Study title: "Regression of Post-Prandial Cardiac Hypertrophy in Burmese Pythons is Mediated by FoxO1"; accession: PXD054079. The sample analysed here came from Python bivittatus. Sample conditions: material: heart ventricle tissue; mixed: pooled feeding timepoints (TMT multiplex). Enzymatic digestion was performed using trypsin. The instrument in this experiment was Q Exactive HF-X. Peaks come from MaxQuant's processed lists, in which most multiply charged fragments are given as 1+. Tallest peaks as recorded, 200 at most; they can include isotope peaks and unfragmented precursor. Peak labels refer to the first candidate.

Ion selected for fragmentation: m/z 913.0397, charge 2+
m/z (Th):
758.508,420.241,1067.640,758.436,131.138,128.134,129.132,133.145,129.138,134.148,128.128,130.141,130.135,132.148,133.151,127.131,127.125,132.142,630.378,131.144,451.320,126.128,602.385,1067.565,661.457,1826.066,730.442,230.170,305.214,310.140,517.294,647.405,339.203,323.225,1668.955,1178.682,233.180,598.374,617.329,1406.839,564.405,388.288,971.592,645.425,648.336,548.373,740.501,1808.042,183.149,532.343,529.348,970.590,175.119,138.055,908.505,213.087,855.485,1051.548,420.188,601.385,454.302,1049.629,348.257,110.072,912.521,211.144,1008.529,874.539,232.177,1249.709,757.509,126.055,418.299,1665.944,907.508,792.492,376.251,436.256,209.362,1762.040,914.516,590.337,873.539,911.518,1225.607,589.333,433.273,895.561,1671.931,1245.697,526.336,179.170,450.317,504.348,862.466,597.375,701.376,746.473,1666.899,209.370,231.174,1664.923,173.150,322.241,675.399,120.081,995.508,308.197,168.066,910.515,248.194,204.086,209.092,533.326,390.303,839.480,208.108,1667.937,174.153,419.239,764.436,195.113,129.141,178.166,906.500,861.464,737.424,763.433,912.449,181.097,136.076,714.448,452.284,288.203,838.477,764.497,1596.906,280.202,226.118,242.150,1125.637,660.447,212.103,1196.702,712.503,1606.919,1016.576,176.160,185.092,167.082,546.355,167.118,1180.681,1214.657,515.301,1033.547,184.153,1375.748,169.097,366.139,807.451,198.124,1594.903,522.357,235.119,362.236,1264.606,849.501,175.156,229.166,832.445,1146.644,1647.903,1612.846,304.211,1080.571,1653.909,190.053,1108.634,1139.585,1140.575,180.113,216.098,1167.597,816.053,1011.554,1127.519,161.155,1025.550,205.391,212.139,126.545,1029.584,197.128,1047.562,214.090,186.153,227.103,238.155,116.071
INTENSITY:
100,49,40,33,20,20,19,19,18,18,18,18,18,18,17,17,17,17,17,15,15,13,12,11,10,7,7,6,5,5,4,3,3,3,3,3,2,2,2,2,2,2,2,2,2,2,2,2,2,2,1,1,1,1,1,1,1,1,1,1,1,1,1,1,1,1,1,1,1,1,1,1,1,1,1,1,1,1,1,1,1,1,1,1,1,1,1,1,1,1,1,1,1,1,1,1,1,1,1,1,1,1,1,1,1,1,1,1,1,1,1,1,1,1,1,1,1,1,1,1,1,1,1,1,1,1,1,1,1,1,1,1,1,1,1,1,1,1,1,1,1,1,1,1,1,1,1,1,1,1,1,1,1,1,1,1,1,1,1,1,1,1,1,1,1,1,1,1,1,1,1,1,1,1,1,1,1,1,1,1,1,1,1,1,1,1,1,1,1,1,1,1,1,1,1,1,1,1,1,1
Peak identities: 126.128 -> tag reporter; 127.125 -> tag reporter; 127.131 -> tag reporter; 128.128 -> tag reporter; 128.134 -> tag reporter; 129.132 -> tag reporter; 129.138 -> tag reporter; 129.141 -> tag reporter; 130.135 -> tag reporter; 130.141 -> tag reporter; 131.138 -> tag reporter; 131.144 -> tag reporter; 132.142 -> tag reporter; 132.148 -> tag reporter; 133.145 -> tag reporter; 133.151 -> tag reporter; 134.148 -> tag reporter; 167.118 -> internal-PP-CO; 183.149 -> internal-PI-CO; 184.153 -> internal-PI-CO isotope; 185.092 -> internal-PD-CO; 195.113 -> internal-PP; 198.124 -> internal-QP-CO; 211.144 -> internal-PI; 213.087 -> internal-PD; 214.090 -> internal-PD isotope; 226.118 -> internal-QP; 242.150 -> internal-IQ; 305.214 -> cleaved tag; 308.197 -> internal-PPI; 310.140 -> internal-PPD; 339.203 -> internal-PIQ; 420.241 -> b1; 436.256 -> internal-PIQP; 451.320 -> y1; 517.294 -> b2; 564.405 -> y2; 602.385 -> a3; 617.329 -> internal-PPDPPI; 630.378 -> b3; 648.336 -> internal-PIQPPD; 661.457 -> y3; 730.442 -> a4; 740.501 -> y4-H2O; 758.436 -> b4; 758.508 -> y4; 855.485 -> b5; 873.539 -> y5; 970.590 -> y6; 1049.629 -> y7-H2O; 1067.565 -> b7; 1067.640 -> y7; 1178.682 -> y8-NH3
Call: [+304.2071]-DPIQPPDPPIK[+304.2071]
Est. probability: 99%
Also possible: -
Modified residues: a TMTpro tag on the N-terminus and a TMTpro tag on K11; Elemental formula: C72[13C]14H139N15[15N]4O23; Theoretical neutral mass: 1824.0642 Da; Intensity explained: 86%; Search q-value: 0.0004; Protein: Titin (TTN, A0A9F5I8Y1); Position in protein: 15302-15312; Taxon: Python bivittatus